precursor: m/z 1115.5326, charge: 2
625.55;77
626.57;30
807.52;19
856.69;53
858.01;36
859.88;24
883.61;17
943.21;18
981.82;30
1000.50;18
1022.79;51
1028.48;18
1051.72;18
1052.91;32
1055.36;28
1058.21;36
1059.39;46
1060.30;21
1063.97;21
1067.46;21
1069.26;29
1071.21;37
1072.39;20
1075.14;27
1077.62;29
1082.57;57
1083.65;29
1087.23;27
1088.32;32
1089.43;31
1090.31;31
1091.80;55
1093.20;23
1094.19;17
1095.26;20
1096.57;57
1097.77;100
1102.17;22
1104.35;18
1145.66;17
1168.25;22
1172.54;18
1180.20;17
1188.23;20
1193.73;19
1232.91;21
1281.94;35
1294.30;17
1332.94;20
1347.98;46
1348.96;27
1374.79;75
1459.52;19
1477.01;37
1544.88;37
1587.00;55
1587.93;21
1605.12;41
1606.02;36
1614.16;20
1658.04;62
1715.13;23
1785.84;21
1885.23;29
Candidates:
1. DATEVTHEDFNDGIIQVQAK [99%]
Mods: none
Error: -1.9 ppm
Bond coverage: 13 of 19
Source protein: AAA+ ATPase domain-containing protein (SELMODRAFT_180681, D8QPI5)
Protein positions: 392-411
Organism: Selaginella moellendorffii
Order not shown by the fragments: T3-V5, N11-D12, G13-I14, Q18-K20
Identified fragments:
| m/z | ion |
|---|---|
| 856.69 | y8 |
| 1232.91 | y11 |
| 1347.98 | y12 |
| 1477.01 | y13 |
| 1614.16 | y14 |
| 1715.13 | y15 |
| 858.01 | y15(2+) |
| 1022.79 | y18(2+) |
| 1058.21 | y19(2+) |
| 883.61 | b8 |
| 1145.66 | b10 |
| 1374.79 | b12 |
| 1544.88 | b14 |
| 1658.04 | b15 |
| 1785.84 | b16 |
| 1885.23 | b17 |
| 943.21 | b17(2+) |
| 1348.96 | y12 iso1 |

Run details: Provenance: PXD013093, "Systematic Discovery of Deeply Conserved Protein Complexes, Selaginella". Species: Selaginella moellendorffii. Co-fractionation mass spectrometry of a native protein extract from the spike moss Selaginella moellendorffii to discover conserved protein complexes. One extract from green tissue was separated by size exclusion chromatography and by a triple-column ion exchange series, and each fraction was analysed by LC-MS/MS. Sample conditions: run type: fraction series; material: green tissue; extract: native protein extract, size exclusion chromatography; fraction: SEC fraction 06. Digestion enzyme: trypsin. The instrument was Orbitrap Fusion Lumos. Low-resolution MS/MS; allow 0.5 m/z on fragment masses.